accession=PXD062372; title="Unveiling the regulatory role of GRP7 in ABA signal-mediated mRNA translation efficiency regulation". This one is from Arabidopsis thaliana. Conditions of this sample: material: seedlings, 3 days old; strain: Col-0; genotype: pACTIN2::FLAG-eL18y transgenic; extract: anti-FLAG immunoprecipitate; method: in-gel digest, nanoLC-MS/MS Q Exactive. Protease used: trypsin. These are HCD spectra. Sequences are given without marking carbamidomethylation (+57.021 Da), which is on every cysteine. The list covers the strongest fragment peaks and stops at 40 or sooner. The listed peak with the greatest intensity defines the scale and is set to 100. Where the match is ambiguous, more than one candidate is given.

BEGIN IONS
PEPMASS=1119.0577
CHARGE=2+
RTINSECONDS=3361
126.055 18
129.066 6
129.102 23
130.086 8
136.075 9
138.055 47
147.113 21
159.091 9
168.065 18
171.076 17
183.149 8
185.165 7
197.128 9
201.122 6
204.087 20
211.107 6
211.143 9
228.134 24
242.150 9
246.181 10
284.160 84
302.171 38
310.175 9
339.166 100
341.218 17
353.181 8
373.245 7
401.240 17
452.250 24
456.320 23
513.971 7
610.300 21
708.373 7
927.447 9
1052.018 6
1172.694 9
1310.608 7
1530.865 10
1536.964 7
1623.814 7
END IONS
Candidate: TSLVQIEGVNTQEEVNWYK
Estimated probability: 0.90
Mods: none
Explained intensity: 41%
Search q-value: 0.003
Observed mass: 2236.101 Da
Cleavage: one end was not made by the enzyme
Order not shown by the fragments: T1-L3, Q5-V9, N10-V15, N16-W17
Fragment matches: 129.10 -> y1-18; 130.09 -> y1-17; 136.08 -> immonium Y; 147.11 -> y1; 159.09 -> immonium W; 171.08 -> b2-18; 284.16 -> b3-18; 302.17 -> b3; 310.18 -> y2; 341.22 -> int LVQ; 373.25 -> a4; 401.24 -> b4; 610.30 -> y4; 1310.61 -> y10